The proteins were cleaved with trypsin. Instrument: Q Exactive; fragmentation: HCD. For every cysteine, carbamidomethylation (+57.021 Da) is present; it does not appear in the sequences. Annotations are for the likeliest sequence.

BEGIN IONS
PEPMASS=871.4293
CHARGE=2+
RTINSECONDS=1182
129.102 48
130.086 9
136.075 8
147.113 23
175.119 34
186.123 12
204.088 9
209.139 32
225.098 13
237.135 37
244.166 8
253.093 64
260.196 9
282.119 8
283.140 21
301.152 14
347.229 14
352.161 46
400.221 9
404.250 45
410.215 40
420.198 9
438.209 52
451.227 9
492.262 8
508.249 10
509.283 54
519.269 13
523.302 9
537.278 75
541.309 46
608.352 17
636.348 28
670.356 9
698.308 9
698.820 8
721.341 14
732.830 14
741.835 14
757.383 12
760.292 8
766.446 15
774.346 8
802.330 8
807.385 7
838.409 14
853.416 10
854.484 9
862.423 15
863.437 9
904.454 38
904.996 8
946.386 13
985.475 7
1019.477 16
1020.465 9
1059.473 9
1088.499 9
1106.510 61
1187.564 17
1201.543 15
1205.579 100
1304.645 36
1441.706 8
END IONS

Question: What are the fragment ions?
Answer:
  147.113 y1 +K
  260.196 y2 +L
  347.229 y3 +S
  404.250 y4 +G
  541.309 y5 +H
  670.356 y6 +E
  757.383 y7 +S
  904.454 y8 +F
  1019.477 y9 +D
  1106.510 y10 +S
  1205.579 y11 +V
  1304.645 y12 +V
  1441.706 y13 +H
  186.123 b2 +GK
  301.152 b3 +D
  438.209 b4 +H
  537.278 b5 +V
  636.348 b6 +V
  838.409 b8 +SD
  985.475 b9 +F
  1201.543 b11 +SE
  741.835 b14^2 +HGS
  129.102 y1-H2O
  130.086 y1-NH3
  523.302 y5-H2O
  1088.499 y10-H2O
  1187.564 y11-H2O
  283.140 b3-H2O
  420.198 b4-H2O
  519.269 b5-H2O
  732.830 b14-H2O^2
  410.215 a4
  509.283 a5
  608.352 a6
  862.423 prec-H2O^2
  209.139 int. HV-CO
  225.098 int. DH-CO
  237.135 int. HV
  253.093 int. DH
  282.119 int. HGS
  352.161 int. DHV
  451.227 int. DHVV

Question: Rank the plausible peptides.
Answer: GKDHVVSDFSEHGSLK - very high

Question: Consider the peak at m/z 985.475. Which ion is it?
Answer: m/z 985.475 = b9; the first 9 residues (GKDHVVSDF), charge 1+.

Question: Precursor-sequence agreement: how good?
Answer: Error in ppm: +0.5 (calculated m/z 871.4288).